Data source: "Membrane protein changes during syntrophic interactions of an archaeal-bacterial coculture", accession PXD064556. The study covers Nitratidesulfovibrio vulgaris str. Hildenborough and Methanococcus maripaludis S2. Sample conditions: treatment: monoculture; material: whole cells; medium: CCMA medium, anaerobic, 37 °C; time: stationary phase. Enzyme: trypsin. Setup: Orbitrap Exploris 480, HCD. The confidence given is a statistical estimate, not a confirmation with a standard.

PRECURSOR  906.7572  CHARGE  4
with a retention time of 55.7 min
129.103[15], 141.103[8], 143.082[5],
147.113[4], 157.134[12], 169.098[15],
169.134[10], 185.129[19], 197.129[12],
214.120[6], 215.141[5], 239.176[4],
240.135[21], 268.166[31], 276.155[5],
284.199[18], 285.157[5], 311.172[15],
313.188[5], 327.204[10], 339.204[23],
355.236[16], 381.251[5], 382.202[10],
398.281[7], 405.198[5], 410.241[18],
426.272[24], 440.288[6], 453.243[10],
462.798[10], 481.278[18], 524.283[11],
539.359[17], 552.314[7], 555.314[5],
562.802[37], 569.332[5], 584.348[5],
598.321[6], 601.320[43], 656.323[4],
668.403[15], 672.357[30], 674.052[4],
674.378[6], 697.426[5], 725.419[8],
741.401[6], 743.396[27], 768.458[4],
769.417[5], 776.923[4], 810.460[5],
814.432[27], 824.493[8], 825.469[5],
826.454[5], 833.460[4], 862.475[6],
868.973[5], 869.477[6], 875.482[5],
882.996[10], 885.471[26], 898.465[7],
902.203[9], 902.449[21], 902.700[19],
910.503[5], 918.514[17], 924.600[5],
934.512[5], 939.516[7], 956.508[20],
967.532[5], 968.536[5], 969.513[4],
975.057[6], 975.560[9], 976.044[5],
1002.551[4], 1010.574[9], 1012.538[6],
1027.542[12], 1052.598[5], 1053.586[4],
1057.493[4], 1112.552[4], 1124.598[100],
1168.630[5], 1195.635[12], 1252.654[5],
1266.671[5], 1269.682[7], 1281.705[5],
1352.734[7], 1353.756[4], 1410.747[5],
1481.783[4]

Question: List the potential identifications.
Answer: ALVAALEGVDIAEAIEKAAIAPVAAAAPAAAAAAPVEEK
Certainty: 99%

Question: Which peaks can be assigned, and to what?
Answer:
1124.598	y12
601.320	y5
562.802	y12^2+
268.166	int APV
672.357	y6
814.432	y8
743.396	y7
885.471	y9
426.272	b5
339.204	int APVA
240.135	int AAP
956.508	y10
185.129	b2
284.199	b3
481.278	int PVAAAA
410.241	int PVAAA
918.514	b19^2+
539.359	b6
355.236	b4
169.098	int AP
129.103	y1-H2O
311.172	int AAAP
668.403	b7
1027.542	y11
1195.635	y13
157.134	a2
197.129	int PV
169.134	int PV-CO
882.996	b18^2+
327.204	int AAIA
1010.574	b21^2+
975.560	b20^2+ iso1
725.419	b8
141.103	int AP-CO
824.493	b9
939.516	b10
214.120	int AAA
975.057	b20^2+
598.321	y13^2+
381.251	int IAPV
1052.598	b11
285.157	int AAAA
1266.671	y14
313.188	int VAAA
405.198	y3
143.082	int AA
697.426	a8
276.155	y2
147.113	y1

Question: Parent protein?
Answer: Large ribosomal subunit protein P1 (P1, Q6M0L2, Methanococcus maripaludis), residues 40 to 78.

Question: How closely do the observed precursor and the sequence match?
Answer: Theory gives m/z 906.7528; the error is then +4.8 ppm.

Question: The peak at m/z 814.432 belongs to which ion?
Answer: Peak at m/z 814.432, assigned y8: the last 8 residues (AAAPVEEK), charge 1+.

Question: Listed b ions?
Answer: b2, b3, b4, b5, b6, b7, b8, b9, b10, b11, b18, b19, b20 and b21.